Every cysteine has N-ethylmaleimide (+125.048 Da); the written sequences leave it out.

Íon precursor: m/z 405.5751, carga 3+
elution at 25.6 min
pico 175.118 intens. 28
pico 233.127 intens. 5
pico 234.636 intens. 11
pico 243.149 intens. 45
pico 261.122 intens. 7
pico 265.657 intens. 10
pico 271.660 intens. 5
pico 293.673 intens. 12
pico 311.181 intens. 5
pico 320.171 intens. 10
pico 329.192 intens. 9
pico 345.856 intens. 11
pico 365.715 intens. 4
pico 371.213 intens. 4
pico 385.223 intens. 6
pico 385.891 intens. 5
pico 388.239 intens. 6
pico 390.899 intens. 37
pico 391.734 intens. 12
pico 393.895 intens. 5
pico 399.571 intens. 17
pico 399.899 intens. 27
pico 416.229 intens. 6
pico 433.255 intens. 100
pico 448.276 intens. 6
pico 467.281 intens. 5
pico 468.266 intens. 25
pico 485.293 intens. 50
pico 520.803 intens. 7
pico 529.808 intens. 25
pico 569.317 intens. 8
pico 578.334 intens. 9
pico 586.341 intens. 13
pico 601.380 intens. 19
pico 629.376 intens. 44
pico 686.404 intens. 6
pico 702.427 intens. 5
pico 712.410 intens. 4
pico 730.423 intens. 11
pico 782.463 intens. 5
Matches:
  RYLPVTPGRR (firm)
Elemental formula: C54H91N19O13 | Matched intensity: 83% | Bond coverage: 8 of 9 | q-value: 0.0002 | Precursor neutral mass: 1213.703 Da
Explained peaks: y1 175.118; y3 388.239; y4 485.293; y4++ 243.149; y5 586.341; y5++ 293.673; y7 782.463; y7++ 391.734; y8++ 448.276; y9++ 529.808; b2 320.171; b3 433.255; b4++ 265.657; b5 629.376; b6 730.423; b6++ 365.715; b9++ 520.803; y3-NH3 371.213; y4-H2O 467.281; y4-NH3 468.266; y4-NH3++ 234.636; y5-NH3 569.317; b3-NH3 416.229; b6-H2O 712.410; a5 601.380; a6 702.427; parent-H2O+++ 399.571; parent-NH3+++ 399.899; internal PGR 311.181

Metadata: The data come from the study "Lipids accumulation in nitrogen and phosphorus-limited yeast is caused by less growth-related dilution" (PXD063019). The study covers Yarrowia lipolytica and Rhodotorula toruloides. The proteins had been digested by trypsin. Fragmentation was carried out by HCD.